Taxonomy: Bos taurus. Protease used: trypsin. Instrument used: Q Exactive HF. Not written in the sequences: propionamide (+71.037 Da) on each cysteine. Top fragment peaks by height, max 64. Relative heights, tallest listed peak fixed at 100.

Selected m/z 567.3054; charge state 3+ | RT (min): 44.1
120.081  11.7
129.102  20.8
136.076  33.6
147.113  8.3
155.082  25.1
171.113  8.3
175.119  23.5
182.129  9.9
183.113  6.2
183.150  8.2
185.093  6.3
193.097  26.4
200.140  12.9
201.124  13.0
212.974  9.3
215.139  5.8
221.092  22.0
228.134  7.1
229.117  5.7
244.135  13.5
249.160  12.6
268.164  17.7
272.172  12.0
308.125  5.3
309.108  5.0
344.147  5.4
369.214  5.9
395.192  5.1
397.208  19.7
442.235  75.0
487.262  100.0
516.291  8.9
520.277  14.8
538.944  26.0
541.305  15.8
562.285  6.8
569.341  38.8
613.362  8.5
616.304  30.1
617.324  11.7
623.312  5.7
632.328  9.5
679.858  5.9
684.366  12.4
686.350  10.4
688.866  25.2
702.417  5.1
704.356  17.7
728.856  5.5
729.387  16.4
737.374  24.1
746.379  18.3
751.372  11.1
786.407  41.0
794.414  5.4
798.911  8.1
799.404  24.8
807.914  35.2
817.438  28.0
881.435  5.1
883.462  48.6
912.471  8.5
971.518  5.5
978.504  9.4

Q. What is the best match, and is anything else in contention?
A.
1. IYKDPSLPGLEPSQR (prob. 0.99)

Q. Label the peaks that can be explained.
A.
- 136.076: imm Y
- 155.082: internal PG
- 171.113: internal GL
- 175.119: y1
- 183.113: internal SL-H2O
- 185.093: internal PS
- 201.124: internal SL
- 244.135: y4^2
- 249.160: a2
- 268.164: internal LPG
- 397.208: internal PGLE
- 442.235: y8^2
- 487.262: y4
- 520.277: b4
- 616.304: y5
- 617.324: b5
- 686.350: b6-H2O
- 704.356: b6
- 729.387: y6
- 786.407: y7
- 817.438: b7
- 883.462: y8
- 971.518: b9

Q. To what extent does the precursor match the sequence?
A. The deviation from the calculated m/z of 567.3053 is +0.2 ppm.

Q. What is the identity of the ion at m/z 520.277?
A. The signal at m/z 520.277 corresponds to b4, namely the first 4 residues (IYKD), charge 1+.